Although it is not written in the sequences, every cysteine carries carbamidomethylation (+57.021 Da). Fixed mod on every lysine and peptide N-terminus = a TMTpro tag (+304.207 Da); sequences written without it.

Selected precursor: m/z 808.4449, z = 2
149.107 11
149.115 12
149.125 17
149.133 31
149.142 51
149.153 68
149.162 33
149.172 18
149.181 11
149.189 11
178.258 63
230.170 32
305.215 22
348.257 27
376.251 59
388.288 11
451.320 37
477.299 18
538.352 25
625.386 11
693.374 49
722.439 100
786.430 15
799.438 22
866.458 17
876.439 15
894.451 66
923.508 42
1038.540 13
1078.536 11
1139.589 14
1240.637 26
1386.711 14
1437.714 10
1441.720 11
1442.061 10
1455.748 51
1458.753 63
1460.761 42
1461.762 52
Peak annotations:
305.215 → whole tag
348.257 → a1
376.251 → b1
451.320 → y1
477.299 → b2
538.352 → y2
625.386 → y3
693.374 → b4
722.439 → y4
799.438 → parent-H2O²⁺
866.458 → a6
876.439 → b6-H2O
894.451 → b6
923.508 → y6
1038.540 → y7
1078.536 → b8
1139.589 → y8
1240.637 → y9
Likeliest peptide: ATTDNSPSSK
Confidence in the match: 99%
Chemical formula: C55[13C]14H116N14[15N]4O25
Theoretical neutral mass: 1614.8710 Da
Mass error: +2.6 ppm
Bond coverage: 8 of 9
Organism: Mus musculus

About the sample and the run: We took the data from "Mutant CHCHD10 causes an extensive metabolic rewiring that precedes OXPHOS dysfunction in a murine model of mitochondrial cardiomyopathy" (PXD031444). The sample originates from Mus musculus. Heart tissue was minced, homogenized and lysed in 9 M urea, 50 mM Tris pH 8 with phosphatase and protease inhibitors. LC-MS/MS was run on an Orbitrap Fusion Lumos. The sample: material: heart. Digestion: trypsin. Instrument: Orbitrap Fusion Lumos; fragmentation: HCD.